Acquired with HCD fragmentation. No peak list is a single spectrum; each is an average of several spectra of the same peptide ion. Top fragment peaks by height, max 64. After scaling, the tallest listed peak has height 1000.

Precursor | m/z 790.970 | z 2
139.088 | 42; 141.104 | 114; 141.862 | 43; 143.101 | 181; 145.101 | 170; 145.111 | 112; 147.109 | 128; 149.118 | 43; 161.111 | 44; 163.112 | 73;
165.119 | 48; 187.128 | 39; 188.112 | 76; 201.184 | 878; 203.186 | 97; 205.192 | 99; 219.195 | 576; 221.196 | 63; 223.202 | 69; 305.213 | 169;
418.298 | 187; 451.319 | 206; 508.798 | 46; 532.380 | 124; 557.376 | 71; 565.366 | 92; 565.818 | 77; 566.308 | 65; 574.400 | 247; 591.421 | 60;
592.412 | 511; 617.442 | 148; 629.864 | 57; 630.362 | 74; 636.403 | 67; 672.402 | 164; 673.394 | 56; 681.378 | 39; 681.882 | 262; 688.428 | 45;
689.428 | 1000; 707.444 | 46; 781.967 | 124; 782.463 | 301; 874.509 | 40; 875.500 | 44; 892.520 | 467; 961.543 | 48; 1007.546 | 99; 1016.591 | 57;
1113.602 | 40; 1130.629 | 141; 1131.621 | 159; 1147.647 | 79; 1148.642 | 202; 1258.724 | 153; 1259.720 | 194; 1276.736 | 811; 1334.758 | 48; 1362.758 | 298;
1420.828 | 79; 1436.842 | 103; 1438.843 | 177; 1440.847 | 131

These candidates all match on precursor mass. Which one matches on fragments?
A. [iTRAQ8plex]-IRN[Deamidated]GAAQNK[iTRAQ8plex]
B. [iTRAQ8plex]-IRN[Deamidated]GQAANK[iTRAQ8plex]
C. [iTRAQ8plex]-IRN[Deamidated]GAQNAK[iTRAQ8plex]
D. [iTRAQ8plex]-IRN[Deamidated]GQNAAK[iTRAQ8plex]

Which one? B, [iTRAQ8plex]-IRN[Deamidated]GQAANK[iTRAQ8plex]. Matches (b and y ions) = 11 for A, 14 for B, 9 for C and 10 for D.

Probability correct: 99%
Ion assignments:
| m/z | ion |
|---|---|
| 305.213 | cleaved tag |
| 418.298 | b1 |
| 451.319 | y1 |
| 508.798 | b7^2 |
| 557.376 | b2-17 |
| 565.366 | y2 |
| 565.818 | b8^2 |
| 574.400 | b2 |
| 636.403 | y3 |
| 672.402 | b3-17 |
| 673.394 | b3-17 M+1 |
| 689.428 | b3 |
| 707.444 | y4 |
| 781.967 | parent-18^2 |
| 782.463 | parent-17^2 |
| 874.509 | b5 |
| 875.500 | y6-17 |
| 892.520 | y6 |
| 1007.546 | y7 |
| 1016.591 | b7 |
| 1113.602 | b8-17 |
| 1130.629 | b8 |
| 1131.621 | b8 M+1 |